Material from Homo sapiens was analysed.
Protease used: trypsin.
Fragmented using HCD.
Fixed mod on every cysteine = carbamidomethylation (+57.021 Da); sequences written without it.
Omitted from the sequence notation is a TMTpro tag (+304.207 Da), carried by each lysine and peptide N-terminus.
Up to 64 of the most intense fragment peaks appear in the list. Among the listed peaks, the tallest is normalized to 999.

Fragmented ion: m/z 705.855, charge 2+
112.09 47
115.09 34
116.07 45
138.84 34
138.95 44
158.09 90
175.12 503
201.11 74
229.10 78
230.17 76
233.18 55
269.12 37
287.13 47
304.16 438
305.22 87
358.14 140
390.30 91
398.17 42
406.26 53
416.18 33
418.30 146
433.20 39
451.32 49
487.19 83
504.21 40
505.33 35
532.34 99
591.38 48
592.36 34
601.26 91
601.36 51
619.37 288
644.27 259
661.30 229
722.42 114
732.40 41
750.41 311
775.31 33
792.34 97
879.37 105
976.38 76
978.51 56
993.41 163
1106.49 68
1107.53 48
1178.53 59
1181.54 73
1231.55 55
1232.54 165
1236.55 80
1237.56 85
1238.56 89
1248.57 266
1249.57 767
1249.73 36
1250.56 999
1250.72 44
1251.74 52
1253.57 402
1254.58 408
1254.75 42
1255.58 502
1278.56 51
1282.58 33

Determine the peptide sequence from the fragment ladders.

The precursor has m/z 705.855 and charge 2+, which gives a neutral mass of 1409.695 Da.

Reading from the C-terminal end, the y series starts at water plus a proton (19.018):
y1 175.12: +156.10 = R
y2 304.16: +129.04 = E
y3 433.20: +129.04 = E
y5 661.30: +228.10 = a gap that fits D + L/I, or E + V, or M + P, or N + N (order open)
y6 792.34: +131.04 = M
y7 879.37: +87.03 = S
y8 993.41: +114.04 = N
Taking the last y ion from MH+ leaves 417.29 = L/I with the terminal +304.21

b series from the N-terminal end, starting value H+ (1.007):
b1 418.30: +417.29 = L/I with the terminal +304.21
b2 532.34: +114.04 = N
b3 619.37: +87.03 = S
b4 750.41: +131.04 = M
b6 978.51: +228.10 = a gap that fits D + L/I, or E + V, or M + P, or N + N (order open)
Mass difference, last b ion to MH+ minus H2O: 414.18 = an unread stretch

Putting the steps together: LNSM[228.10]EER. This is not a full sequence. Leu and Ile weigh the same, so both are written L.

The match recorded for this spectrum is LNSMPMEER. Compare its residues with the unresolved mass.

228.10: PM, 228.093 by calculation
Peptide mass: 1409.697 Da (calculated).

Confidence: 0.99
Interpreted peaks: y(1) = 175.12, y(2) = 304.16, y(3) = 433.20, y(5) = 661.30, y(6) = 792.34, y(7) = 879.37, y(8) = 993.41, b(1) = 418.30, b(2) = 532.34, b(3) = 619.37, b(4) = 750.41, b(6) = 978.51, y(1)-NH3 = 158.09, y(2)-NH3 = 287.13, y(3)-NH3 = 416.18, y(5)-NH3 = 644.27, y(6)-NH3 = 775.31, y(8)-NH3 = 976.38, b(3)-H2O = 601.36, b(4)-H2O = 732.40, a(1) = 390.30, a(3) = 591.38, a(4) = 722.42, int(PME) = 358.14, int(PMEE) = 487.19, imm R-NH3 = 112.09, cleaved tag = 305.22